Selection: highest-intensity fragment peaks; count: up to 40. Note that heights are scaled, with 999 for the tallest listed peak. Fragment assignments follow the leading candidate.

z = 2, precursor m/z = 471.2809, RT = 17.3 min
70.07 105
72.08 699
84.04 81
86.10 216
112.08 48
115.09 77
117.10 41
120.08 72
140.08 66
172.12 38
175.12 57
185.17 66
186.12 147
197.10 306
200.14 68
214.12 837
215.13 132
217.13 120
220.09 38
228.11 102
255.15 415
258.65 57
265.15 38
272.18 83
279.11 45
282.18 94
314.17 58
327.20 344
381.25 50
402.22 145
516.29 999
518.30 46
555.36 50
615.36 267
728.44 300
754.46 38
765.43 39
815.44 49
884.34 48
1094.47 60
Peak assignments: y1 (175.12) | y2 (272.18) | y4 (516.29) | y4^2 (258.65) | y5 (615.36) | y6 (728.44) | b2 (214.12) | b3 (327.20) | y2-17 (255.15) | y3-17 (402.22) | b2-17 (197.10) | a2 (186.12) | immonium P (70.07) | immonium V (72.08) | b2 M+1 (215.13)
Top hit: VNLVPFPR
Match probability: 99%
Modifications: none | Precursor error: -2.3 ppm | Share of listed intensity explained: 75% | From protein: Tubulin beta chain isoform X1 (100577548, A0A7M7GW20) | Organism: Apis mellifera | Measured neutral mass: 940.547 Da | Residues whose order the peaks leave open: V1-N2, P5-F6

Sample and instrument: Biological source: Apis mellifera. Semen from mature males pooled, sperm pelleted by repeated centrifugation in Hayes solution; trypsin digestion; MudPIT: strong cation exchange then C18 reverse-phase HPLC on Agilent QTOF; 2D PAGE spots on C18 with Agilent ion trap. Sample conditions: material: sperm; time: adult male, 2-3 weeks after emergence; method: MudPIT, strong cation exchange then C18, Agilent QTOF. Peptides were produced with trypsin as the protease.